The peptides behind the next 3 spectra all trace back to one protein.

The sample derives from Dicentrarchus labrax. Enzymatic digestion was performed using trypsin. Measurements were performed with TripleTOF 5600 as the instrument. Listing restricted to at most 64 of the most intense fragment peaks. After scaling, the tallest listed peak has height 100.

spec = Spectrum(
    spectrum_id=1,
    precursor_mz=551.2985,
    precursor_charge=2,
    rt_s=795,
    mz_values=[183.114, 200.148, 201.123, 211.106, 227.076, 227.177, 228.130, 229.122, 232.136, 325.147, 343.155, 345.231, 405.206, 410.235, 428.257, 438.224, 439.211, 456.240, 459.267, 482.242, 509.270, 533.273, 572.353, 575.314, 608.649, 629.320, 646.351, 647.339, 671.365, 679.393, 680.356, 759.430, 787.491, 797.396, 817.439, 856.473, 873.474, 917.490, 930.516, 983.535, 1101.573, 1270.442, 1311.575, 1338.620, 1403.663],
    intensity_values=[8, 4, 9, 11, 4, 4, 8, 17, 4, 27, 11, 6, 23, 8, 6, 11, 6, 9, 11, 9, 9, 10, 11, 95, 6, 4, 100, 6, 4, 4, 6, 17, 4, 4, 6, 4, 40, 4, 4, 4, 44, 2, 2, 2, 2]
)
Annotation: 405.206 (y3+ +TER) | 575.314 (y5+ +GI) | 646.351 (y6+ +A) | 759.430 (y7+ +L) | 873.474 (y8+ +N) | 229.122 (b2+ +EV) | 343.155 (b3+ +N) | 456.240 (b4+ +L) | 629.320 (y6-NH3+) | 211.106 (b2-H2O+) | 325.147 (b3-H2O+) | 438.224 (b4-H2O+) | 439.211 (b4-NH3+) | 509.270 (b5-H2O+) | 680.356 (b7-NH3+) | 201.123 (a2+) | 228.130 (int NL)
First choice: EVNLAGITER
Assignment confidence: very strong

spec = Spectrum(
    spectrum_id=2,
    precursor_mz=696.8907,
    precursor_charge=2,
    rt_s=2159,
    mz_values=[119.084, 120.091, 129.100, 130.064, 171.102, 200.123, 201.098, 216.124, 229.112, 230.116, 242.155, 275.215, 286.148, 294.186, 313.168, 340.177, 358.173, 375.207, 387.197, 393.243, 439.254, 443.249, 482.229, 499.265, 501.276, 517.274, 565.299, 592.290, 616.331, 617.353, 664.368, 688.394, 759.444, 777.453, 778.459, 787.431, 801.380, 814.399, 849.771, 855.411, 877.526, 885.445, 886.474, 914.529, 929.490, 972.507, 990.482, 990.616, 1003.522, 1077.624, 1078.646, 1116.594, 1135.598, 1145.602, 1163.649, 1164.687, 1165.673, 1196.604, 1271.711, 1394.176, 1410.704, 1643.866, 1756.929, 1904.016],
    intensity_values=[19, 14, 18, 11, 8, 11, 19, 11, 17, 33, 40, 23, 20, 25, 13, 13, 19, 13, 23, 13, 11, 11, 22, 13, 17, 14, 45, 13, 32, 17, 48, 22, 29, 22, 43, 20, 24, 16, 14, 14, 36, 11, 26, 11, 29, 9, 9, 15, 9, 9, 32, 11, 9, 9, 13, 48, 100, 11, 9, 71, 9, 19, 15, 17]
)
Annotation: 294.186 (y2+ +FK) | 393.243 (y3+ +V) | 565.299 (y5+ +GD) | 664.368 (y6+ +V) | 777.453 (y7+ +L) | 1163.649 (y11+) | 230.116 (b2+ +TQ) | 616.331 (b6+) | 759.444 (y7-H2O+)
First choice: TQSSLVLVGDVFK
Assignment confidence: very strong

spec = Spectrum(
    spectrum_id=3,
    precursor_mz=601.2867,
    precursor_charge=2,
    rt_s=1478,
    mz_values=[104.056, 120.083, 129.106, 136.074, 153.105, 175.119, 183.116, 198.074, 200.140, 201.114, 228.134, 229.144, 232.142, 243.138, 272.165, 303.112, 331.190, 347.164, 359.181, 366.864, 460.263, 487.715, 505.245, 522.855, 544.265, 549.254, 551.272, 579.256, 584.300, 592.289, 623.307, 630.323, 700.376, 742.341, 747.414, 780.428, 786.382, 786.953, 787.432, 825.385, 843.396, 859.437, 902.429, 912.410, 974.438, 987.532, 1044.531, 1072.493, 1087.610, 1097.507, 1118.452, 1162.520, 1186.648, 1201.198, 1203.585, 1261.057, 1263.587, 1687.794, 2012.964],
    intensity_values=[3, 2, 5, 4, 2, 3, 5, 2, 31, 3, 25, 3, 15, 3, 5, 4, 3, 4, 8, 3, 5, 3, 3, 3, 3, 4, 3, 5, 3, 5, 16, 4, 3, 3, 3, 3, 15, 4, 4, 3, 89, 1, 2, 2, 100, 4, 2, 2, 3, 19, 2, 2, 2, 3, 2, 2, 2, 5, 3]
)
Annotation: 175.119 (y1+ +R) | 232.142 (y2+ +G) | 347.164 (y3+ +D) | 623.307 (y5+ +YI) | 786.382 (y6+ +Y) | 843.396 (y7+ +G) | 974.438 (y8+ +M) | 487.715 (y8++) | 544.265 (y9++ +L) | 228.134 (b2+ +NL) | 359.181 (b3+ +M) | 579.256 (b5+ +GY) | 825.385 (y7-H2O+) | 200.140 (a2+) | 592.289 (p-H2O++) | 136.074 (imm Y)
First choice: NLMGYYIDGR
Assignment confidence: very strong

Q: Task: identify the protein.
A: Myomesin 2a (myom2a, A0A8C4HV11).